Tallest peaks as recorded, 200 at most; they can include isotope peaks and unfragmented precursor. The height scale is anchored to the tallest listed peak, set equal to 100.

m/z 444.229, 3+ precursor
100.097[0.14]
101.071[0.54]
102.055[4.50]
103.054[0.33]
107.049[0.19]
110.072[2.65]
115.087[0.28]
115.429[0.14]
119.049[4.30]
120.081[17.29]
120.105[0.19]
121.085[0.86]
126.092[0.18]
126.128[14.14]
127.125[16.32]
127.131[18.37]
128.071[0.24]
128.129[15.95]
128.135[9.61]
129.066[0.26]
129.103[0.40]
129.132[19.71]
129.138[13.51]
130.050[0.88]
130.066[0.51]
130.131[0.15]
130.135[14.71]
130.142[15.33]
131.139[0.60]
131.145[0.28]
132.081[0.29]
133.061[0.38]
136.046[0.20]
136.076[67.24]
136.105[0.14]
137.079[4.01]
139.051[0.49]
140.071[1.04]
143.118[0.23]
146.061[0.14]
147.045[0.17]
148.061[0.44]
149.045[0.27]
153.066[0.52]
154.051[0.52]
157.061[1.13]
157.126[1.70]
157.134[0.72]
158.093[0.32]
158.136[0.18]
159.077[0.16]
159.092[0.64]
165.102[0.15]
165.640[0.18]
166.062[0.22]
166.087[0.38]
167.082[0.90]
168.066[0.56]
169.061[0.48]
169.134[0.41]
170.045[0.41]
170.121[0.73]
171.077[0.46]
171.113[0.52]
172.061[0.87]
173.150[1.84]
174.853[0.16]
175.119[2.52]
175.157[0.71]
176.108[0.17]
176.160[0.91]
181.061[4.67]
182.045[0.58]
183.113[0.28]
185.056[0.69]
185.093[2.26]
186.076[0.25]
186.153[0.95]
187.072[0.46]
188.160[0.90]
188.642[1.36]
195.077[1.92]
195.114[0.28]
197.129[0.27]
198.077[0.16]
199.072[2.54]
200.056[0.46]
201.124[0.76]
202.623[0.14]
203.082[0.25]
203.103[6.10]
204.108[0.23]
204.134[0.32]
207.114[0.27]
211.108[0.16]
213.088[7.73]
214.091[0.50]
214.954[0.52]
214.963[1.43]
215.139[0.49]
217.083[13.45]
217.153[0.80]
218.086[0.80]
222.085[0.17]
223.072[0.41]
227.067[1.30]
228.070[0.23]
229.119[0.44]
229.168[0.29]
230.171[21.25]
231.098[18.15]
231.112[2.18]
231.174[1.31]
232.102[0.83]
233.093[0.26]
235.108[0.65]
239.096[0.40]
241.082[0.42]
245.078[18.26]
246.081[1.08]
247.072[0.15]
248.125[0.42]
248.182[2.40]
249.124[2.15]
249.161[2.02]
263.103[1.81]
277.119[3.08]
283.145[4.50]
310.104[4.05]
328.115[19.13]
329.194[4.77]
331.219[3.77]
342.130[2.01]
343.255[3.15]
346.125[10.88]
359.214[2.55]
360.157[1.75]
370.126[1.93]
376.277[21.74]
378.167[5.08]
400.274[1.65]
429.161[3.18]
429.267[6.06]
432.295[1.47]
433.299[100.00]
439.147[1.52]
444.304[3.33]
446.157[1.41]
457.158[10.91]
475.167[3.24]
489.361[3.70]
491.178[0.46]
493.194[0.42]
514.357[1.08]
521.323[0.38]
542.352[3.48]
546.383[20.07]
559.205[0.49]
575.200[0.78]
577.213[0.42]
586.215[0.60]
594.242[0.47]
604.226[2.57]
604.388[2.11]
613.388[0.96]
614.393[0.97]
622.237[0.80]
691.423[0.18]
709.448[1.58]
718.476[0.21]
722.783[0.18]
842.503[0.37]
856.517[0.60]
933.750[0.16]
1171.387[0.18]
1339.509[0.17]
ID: DETEFYLGK(+229.16)
Posterior probability: 0.99
PTMs: a TMT 6/10/11-plex tag on K9
Calculated mass: 1329.6655 Da
Matched intensity: 81%
Cleavages seen: 7 of 8
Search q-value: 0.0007
Protein match: Large ribosomal subunit protein eL33 (RPL35A, P18077)
Protein positions: 37-45
Protein's organism: Homo sapiens
Observed mass: 1329.665 Da
Residues the ladder does not order: D1-E2
Ions assigned:
102.055 E immonium
120.081 F immonium
121.085 F immonium M+1
126.128 tag reporter
127.125 tag reporter
127.131 tag reporter
128.129 tag reporter
128.135 tag reporter
129.132 tag reporter
129.138 tag reporter
130.131 tag reporter
130.135 tag reporter
130.142 tag reporter
131.139 tag reporter
131.145 tag reporter
136.076 Y immonium
137.079 Y immonium M+1
143.118 int(LG-CO)
171.113 int(LG)
188.642 y1^2+
203.103 int(ET-CO)
204.108 int(ET-CO) M+1
213.088 int(ET-H2O)
214.091 int(ET-H2O) M+1
217.083 a2
217.153 y2^2+
218.086 a2 M+1
227.067 b2-H2O
228.070 b2-H2O M+1
230.171 whole tag
231.098 int(ET)
231.174 whole tag M+1
232.102 int(ET) M+1
245.078 b2
246.081 b2 M+1
249.124 int(EF-CO)
277.119 int(EF)
328.115 b3-H2O
346.125 b3
360.157 int(TEF-H2O)
376.277 y1
378.167 int(TEF)
433.299 y2
457.158 b4-H2O
475.167 b4
546.383 y3
594.242 a5
604.226 b5-H2O
622.237 b5
709.448 y4
856.517 y5

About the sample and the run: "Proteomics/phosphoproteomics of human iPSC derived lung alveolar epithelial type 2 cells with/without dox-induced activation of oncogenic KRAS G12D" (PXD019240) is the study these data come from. Sample organism: Homo sapiens. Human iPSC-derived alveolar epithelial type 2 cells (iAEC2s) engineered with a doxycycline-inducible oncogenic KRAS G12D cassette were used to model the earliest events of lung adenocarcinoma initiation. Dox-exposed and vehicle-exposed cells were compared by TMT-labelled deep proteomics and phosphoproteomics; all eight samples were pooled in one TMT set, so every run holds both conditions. Sample conditions: strain: iPSC line with NKX2-1 GFP and SFTPC tdTomato reporters; material: iPSC-derived alveolar epithelial type 2 cells; genotype: doxycycline-inducible KRAS G12D in AAVS1; extract: whole proteome; tmt mix: doxycycline vs vehicle. The enzyme used for digestion was trypsin. The experiment used Q Exactive HF-X as its mass spectrometer. Where isotope peaks gave a fragment's charge, it was converted to its singly charged m/z.